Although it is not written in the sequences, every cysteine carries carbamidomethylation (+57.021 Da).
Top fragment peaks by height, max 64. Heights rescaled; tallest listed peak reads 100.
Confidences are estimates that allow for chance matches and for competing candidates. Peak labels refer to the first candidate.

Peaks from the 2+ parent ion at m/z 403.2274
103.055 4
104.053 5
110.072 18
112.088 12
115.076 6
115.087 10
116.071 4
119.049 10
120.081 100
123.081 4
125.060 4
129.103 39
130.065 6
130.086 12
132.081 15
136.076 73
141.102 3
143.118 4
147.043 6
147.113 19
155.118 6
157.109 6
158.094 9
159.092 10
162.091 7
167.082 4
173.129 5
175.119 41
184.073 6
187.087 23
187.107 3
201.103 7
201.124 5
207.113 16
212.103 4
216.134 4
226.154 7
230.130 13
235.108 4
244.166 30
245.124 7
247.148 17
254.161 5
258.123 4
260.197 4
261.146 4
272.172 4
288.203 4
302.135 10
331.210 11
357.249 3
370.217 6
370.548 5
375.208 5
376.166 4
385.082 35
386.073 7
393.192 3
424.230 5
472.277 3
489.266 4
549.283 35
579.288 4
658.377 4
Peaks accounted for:
| m/z | ion |
|---|---|
| 147.11 | y1 +K |
| 244.17 | y2 +P |
| 357.25 | y3 +L |
| 472.28 | y4 +D |
| 658.38 | y6 +SV |
| 235.11 | b2 +FS |
| 129.10 | y1-H2O |
| 130.09 | y1-NH3 |
| 226.15 | y2-H2O |
| 207.11 | a2 |
| 302.14 | int SVD |
| 120.08 | imm. F |
Candidates, best first: {"FSVDLPK": "99%"}
Share of listed intensity explained: 33% | Bond coverage: 6 of 6 | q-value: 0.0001 | Species: Neurospora crassa | Precursor neutral mass: 804.440 Da | Order not fixed by the main ion series: none

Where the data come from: Sample species: Neurospora crassa. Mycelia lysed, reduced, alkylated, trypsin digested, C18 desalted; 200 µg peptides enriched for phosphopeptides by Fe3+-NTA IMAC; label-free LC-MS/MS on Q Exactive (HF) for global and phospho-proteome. Conditions of this sample: strain: FGSC 2489; genotype: wild type; medium: Vogel's salts, pre-grown on 2% sucrose; treatment: cellobiose; dose: 0.5%; time: 2 minute; extract: IMAC phosphopeptide enrichment. Digested with trypsin.